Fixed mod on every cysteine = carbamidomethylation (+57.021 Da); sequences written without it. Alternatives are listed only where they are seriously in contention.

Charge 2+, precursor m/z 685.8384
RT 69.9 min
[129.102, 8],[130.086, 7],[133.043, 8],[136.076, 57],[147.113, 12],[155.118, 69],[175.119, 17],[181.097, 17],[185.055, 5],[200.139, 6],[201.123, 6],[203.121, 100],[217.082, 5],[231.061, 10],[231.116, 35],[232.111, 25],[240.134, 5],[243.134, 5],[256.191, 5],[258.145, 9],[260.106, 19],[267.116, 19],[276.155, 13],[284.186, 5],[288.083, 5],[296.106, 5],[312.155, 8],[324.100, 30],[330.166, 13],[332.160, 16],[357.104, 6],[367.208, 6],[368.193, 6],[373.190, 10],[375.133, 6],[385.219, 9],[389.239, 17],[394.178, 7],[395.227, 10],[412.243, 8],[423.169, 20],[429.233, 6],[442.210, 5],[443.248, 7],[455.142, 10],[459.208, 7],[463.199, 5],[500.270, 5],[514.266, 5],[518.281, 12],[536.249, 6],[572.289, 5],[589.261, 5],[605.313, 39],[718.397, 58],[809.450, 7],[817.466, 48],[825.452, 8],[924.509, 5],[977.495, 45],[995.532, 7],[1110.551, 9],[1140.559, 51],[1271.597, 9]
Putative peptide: VMYCVLSELEK
Conf.: very strong
Modified residues: only the fixed ones
Molecular formula: C60H99N13O19S2
Error: +0.1 ppm
Share of listed intensity explained: 71%
Precursor neutral mass: 1369.662 Da
Identified fragments: 203.12 (a2+) | 718.40 (y6+) | 136.08 (Imm-Y) | 1140.56 (y9+) | 817.47 (y7+) | 977.50 (y8+) | 605.31 (y5+) | 231.12 (b2+) | 324.10 (internal YC) | 232.11 (internal CV-CO) | 423.17 (internal YCV) | 260.11 (internal CV) | 389.24 (y3+) | 276.16 (y2+) | 330.17 (internal LSE) | 147.11 (y1+) | 518.28 (y4+) | 455.14 (internal MYC) | 373.19 (internal CVL) | 1271.60 (y10+) | 258.15 (y2-H2O+) | 133.04 (Imm-C(cam)) | 129.10 (y1-H2O+) | 312.16 (internal LSE-H2O) | 130.09 (y1-NH3+) | 443.25 (internal LSEL) | 459.21 (internal SELE) | 394.18 (b3+) | 201.12 (internal LS) | 536.25 (internal YCVL) | 429.23 (internal VLSE) | 500.27 (y4-H2O+) | 217.08 (internal SE) | 296.11 (internal YC-CO) | 243.13 (internal EL)

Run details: The specimen is from Homo sapiens. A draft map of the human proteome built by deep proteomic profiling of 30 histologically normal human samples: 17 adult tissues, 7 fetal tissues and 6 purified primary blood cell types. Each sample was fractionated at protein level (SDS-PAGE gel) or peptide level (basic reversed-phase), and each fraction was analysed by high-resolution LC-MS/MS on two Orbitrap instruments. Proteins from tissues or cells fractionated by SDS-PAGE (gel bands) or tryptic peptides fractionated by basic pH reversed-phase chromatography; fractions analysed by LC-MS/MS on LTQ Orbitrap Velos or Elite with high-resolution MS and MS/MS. Sample conditions: clinical group: histologically normal; time: adult; material: B cells; extract: basic reversed-phase peptide fractionation; method: basic reversed-phase fractionation, LTQ Orbitrap Elite; fraction: 19. Cleavage enzyme: trypsin. For these spectra the fragmentation method was HCD.